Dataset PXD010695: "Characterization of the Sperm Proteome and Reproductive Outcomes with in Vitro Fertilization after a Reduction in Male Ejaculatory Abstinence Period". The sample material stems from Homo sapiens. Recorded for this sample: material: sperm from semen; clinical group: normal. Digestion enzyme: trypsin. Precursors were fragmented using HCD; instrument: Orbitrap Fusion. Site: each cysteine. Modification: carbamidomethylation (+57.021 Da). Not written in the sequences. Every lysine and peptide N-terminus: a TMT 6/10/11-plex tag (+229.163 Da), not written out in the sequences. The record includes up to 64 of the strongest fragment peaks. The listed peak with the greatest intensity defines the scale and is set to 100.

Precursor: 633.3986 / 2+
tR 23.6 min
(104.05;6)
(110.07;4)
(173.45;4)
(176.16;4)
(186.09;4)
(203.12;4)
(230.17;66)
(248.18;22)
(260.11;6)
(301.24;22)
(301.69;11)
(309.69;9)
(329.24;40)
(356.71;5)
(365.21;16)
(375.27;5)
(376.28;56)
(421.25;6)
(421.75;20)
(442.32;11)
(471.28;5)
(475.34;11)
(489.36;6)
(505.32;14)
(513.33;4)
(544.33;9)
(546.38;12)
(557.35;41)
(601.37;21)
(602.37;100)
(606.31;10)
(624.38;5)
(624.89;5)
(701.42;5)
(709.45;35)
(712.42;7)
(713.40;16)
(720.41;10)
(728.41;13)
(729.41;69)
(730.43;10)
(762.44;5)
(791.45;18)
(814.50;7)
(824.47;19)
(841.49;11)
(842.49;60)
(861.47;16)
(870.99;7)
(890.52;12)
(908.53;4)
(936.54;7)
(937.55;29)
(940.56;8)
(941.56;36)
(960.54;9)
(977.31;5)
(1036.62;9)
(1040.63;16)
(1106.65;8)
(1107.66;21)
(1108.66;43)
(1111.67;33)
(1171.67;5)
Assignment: VIDYAVK
Confidence: confident
Modified residues: only the fixed ones; Chemical formula: C54[13C]8H102N10[15N]2O15; Precursor error: +2.4 ppm; Bonds covered: 6 of 6; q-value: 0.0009; From protein: Electron transfer flavoprotein subunit beta (ETFB, P38117); Protein positions: 13-19; Precursor neutral mass: 1264.783 Da; Order taken from the database: none
Explained peaks:
- 230.17: tag ion
- 301.24: a1
- 329.24: b1
- 376.28: y1
- 442.32: b2
- 475.34: y2
- 546.38: y3
- 557.35: b3
- 709.45: y4
- 720.41: b4
- 791.45: b5
- 824.47: y5
- 890.52: b6
- 937.55: y6
Probably mixed in: VSQGQLVVMQPEK (3+, m/z 634.37): y2 505.32, b3 544.33, y3 602.37, b5 729.41, y4 730.43, b6 842.49, y5 861.47, b7 941.56, y6 960.54, b8 1040.63, b9 1171.67